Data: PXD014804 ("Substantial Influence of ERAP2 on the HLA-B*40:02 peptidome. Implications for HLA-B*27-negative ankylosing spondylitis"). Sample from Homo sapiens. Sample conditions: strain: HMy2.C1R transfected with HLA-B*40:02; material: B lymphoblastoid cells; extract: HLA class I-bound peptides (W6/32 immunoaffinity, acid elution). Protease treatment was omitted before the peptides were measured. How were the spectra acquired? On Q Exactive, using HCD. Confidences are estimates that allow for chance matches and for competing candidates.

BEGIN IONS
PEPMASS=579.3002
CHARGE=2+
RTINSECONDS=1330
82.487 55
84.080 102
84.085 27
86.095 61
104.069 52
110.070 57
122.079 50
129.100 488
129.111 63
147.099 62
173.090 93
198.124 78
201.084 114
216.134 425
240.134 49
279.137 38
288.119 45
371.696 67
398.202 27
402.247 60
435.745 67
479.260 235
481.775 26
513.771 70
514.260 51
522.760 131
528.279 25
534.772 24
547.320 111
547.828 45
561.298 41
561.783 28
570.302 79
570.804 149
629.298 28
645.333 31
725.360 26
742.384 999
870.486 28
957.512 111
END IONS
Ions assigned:
402.25,y3
645.33,y5
742.38,y6
371.70,y6^2
870.49,y7
435.75,y7^2
957.51,y8
479.26,y8^2
288.12,b3
514.26,y4-NH3
725.36,y6-NH3
534.77,y9-H2O^2
398.20,b4-H2O
173.09,a2
198.12,int(SK-H2O)
216.13,int(SK)
84.08,imm. K-NH3
86.10,imm. L/I
Likeliest peptide: AESKPNENRL, 99%
Modifications: none; Molecular formula: C47H80N16O18; Monoisotopic mass: 1156.5836 Da; Error: +1.9 ppm; Matched intensity: 59%; Bond coverage: 5 of 9